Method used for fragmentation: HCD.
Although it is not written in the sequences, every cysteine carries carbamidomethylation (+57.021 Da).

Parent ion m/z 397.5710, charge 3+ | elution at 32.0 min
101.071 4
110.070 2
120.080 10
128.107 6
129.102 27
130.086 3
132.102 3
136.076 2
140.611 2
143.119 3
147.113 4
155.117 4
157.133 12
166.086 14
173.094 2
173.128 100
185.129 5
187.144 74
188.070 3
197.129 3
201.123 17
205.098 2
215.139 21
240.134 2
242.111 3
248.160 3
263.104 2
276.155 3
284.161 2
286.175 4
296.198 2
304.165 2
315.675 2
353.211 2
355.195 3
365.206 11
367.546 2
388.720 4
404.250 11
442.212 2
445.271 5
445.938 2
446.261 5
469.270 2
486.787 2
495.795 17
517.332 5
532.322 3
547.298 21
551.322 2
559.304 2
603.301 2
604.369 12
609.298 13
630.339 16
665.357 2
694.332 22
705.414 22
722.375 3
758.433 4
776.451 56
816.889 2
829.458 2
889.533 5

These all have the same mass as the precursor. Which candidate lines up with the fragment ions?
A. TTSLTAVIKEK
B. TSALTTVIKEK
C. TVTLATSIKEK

TVTLATSIKEK, candidate C.

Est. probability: 99%
Fragment annotation: {"y1": 147.113, "y2": 276.155, "y3": 404.250, "y4": 517.332, "y5": 604.369, "y6": 705.414, "y6 2+": 353.211, "y7": 776.451, "y8": 889.533, "y8 2+": 445.271, "y9 2+": 495.795, "b2": 201.123, "y1-H2O": 129.102, "y1-NH3": 130.086, "y7-H2O": 758.433, "y9-H2O 2+": 486.787, "b3-H2O": 284.161, "a2": 173.128, "internal LA-CO": 157.133, "internal LA": 185.129, "internal TL-CO": 187.144, "internal TL-H2O": 197.129, "internal TL": 215.139, "internal TLA": 286.175}